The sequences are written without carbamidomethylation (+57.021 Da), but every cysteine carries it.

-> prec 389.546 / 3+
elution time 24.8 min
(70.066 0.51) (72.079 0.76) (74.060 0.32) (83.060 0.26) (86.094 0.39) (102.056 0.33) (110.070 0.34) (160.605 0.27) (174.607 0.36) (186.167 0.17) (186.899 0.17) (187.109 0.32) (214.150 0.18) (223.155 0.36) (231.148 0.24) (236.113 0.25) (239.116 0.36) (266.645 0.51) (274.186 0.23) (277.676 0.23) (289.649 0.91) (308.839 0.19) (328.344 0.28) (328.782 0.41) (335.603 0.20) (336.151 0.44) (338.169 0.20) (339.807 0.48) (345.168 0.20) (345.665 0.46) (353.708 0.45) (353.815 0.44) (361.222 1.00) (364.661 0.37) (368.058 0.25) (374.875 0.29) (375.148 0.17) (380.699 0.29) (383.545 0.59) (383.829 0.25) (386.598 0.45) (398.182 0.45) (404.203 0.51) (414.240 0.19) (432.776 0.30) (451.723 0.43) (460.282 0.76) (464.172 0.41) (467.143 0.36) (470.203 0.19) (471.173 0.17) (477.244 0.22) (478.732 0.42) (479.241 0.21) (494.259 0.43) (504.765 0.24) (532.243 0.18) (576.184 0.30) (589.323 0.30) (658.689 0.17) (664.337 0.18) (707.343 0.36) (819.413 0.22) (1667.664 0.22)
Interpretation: PIHETEVSVR
Confidence: 98%
Formula: C50H83N15O17 | Bond coverage: 6 of 9 | Neutral mass: 1165.616 Da | Residues the ladder does not order: P1-H3, V9-R10
Identified fragments: 70.066 [P immonium]; 72.079 [V immonium]; 74.060 [T immonium]; 86.094 [L/I immonium]; 102.056 [E immonium]; 110.070 [H immonium]; 174.607 [b3++]; 274.186 [y2+]; 289.649 [b5++]; 345.168 [b6-H2O++]; 361.222 [y3+]; 383.545 [precursor-H2O+++]; 460.282 [y4+]; 477.244 [b4+]; 589.323 [y5+]; 707.343 [b6+]; 819.413 [y7+]

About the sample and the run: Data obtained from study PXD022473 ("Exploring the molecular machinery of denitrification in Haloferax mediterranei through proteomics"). The sample comes from Haloferax mediterranei ATCC 33500. Proteolysis was carried out with trypsin. The spectra were recorded with CID fragmentation.